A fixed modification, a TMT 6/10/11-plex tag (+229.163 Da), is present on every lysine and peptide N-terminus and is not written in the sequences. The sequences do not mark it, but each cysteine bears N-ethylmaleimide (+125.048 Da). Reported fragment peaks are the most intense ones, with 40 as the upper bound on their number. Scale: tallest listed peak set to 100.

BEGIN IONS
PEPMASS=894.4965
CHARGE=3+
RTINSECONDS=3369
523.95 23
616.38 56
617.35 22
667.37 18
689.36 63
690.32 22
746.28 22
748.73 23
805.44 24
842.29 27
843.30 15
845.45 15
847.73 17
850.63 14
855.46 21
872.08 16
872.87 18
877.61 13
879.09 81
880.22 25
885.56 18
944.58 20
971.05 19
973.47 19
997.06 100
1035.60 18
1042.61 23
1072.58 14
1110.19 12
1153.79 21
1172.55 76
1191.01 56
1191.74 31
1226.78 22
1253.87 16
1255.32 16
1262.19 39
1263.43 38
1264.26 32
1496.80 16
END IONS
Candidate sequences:
1. APS(+27.99)VETMVLYTGEKPSEK | 85%
Modifications: formylation on S3
Calculated monoisotopic mass: 2680.4602 Da
Precursor error: +2.8 ppm
Share of listed intensity explained: 44%
Backbone bonds with an ion: 11 of 17
Precursor neutral mass: 2680.468 Da
Annotation: 523.95 -> y5++, 667.37 -> y8++, 689.36 -> y4, 690.32 -> y4 13C, 748.73 -> y9++, 805.44 -> y10++, 842.29 -> b6, 843.30 -> b6 13C, 855.46 -> y11++, 971.05 -> y13++, 973.47 -> b7, 997.06 -> b14++, 1035.60 -> y14++, 1072.58 -> b8, 1153.79 -> b17++, 1191.01 -> y17++, 1496.80 -> y9

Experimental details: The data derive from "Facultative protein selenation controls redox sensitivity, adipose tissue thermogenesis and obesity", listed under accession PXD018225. This one is from Mus musculus. The protein sample was treated with trypsin for digestion. The fragmentation method was CID, and the measurements were made on LTQ Orbitrap Velos. Fragment tolerance: 0.5 m/z.